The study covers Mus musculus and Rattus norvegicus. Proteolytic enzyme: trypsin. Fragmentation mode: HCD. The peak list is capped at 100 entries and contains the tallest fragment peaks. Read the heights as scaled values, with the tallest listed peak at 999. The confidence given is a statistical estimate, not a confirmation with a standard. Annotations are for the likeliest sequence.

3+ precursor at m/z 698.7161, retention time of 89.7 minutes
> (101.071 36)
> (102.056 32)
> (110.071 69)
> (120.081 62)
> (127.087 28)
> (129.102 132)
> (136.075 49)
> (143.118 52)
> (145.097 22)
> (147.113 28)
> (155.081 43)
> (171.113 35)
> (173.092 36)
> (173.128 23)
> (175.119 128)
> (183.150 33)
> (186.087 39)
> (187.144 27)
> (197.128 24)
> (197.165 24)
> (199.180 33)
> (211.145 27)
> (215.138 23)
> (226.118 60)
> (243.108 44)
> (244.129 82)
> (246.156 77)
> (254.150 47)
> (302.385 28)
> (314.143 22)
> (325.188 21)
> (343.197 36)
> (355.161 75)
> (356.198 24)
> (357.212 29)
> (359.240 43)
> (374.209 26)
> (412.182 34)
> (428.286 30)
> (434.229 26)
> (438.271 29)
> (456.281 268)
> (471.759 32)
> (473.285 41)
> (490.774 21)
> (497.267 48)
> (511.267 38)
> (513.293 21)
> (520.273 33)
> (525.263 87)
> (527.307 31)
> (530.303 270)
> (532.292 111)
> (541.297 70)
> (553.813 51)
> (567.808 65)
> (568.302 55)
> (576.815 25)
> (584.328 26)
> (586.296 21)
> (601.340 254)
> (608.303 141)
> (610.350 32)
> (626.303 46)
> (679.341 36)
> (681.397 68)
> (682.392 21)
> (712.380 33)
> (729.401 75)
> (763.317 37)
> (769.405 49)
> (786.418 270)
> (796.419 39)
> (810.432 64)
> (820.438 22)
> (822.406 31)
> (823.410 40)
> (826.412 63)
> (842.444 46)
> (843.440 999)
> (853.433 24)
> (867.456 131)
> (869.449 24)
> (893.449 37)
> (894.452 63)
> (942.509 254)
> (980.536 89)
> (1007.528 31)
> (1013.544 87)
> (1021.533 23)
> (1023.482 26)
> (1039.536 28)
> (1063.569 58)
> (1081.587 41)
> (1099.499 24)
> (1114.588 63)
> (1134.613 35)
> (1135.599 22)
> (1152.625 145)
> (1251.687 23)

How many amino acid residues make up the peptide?
22 residues long.

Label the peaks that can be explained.
175.119	y1
246.156	y2
359.240	y3
473.285	y4
530.303	y5
601.340	y6
729.401	y7
786.418	y8
843.440	y9
942.509	y10
471.759	y10^2
1013.544	y11
1114.588	y12
244.129	b2
343.197	b3
456.281	b4
610.350	b6
681.397	b7
810.432	b8
867.456	b9
434.229	b9^2
980.536	b10
490.774	b10^2
1081.587	b11
541.297	b11^2
1152.625	b12
576.815	b12^2
1251.687	b13
712.380	y7-17
826.412	y9-17
226.118	b2-18
325.188	b3-18
438.271	b4-18
1063.569	b11-18
532.292	b11-18^2
1134.613	b12-18
1135.599	b12-17
567.808	b12-18^2
568.302	b12-17^2
428.286	a4
127.087	internal-PG-28
143.118	internal-GL-28
145.097	internal-TA-28
155.081	internal-PG
171.113	internal-GL
173.092	internal-TA
183.150	internal-LP-28
186.087	internal-GQ
187.144	internal-LT-28
197.128	internal-LT-18
211.145	internal-LP
215.138	internal-LT
243.108	internal-GGQ
314.143	internal-GGQA
355.161	internal-PGAE
412.182	internal-PGAEG
525.263	internal-PGAEGL
101.071	imm. Q
102.056	imm. E
682.392	b7 isotope

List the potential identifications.
KDVLPGAEGLTAVGGQAGNLAR [very high]